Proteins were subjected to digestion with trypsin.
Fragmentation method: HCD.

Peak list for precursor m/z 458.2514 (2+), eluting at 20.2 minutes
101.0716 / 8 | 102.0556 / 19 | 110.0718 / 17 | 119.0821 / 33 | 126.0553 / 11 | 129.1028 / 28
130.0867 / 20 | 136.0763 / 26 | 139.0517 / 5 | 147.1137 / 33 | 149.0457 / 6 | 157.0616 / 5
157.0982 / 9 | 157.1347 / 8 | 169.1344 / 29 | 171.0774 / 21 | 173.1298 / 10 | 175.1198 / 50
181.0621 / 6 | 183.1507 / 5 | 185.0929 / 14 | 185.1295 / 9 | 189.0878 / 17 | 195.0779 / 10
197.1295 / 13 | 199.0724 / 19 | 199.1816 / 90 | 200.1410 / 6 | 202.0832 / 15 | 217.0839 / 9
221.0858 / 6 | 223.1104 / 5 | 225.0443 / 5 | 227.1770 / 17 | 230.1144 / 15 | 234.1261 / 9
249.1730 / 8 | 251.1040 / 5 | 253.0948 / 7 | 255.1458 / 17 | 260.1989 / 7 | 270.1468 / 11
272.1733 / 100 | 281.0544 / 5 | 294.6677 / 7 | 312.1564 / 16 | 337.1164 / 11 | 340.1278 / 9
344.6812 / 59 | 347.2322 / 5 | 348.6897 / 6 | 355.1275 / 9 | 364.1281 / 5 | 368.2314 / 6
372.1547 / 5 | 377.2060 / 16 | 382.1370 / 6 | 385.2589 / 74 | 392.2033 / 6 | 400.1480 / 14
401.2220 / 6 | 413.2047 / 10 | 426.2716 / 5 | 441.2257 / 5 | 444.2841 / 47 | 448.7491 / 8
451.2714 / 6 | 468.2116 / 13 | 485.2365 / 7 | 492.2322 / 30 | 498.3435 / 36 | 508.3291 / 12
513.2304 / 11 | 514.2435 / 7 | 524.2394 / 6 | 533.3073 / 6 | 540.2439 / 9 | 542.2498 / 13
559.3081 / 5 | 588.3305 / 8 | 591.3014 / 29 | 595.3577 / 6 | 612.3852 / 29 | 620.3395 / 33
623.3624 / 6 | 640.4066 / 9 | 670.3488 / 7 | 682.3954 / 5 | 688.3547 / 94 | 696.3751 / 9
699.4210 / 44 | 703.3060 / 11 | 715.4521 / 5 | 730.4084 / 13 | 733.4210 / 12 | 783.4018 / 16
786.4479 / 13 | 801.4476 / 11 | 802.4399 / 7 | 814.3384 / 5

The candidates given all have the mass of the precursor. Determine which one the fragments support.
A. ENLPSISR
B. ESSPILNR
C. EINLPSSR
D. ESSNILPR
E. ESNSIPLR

D - ESSNILPR.

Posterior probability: 0.99
What each peak is: 175.12: y1; 272.17: y2; 385.26: y3; 498.34: y4; 612.39: y5; 699.42: y6; 786.45: y7; 217.08: b2; 255.15: y2-NH3; 368.23: y3-NH3; 595.36: y5-NH3; 682.40: y6-NH3; 199.07: b2-H2O; 400.15: b4-H2O; 513.23: b5-H2O; 102.06: a1; 189.09: a2
Another precursor seems to contribute: LIPVDTEK, 2+, precursor 457.77. Ions: 147.11: y1; 227.18: b2; 377.21: y3; 492.23: y4; 591.30: y5; 688.35: y6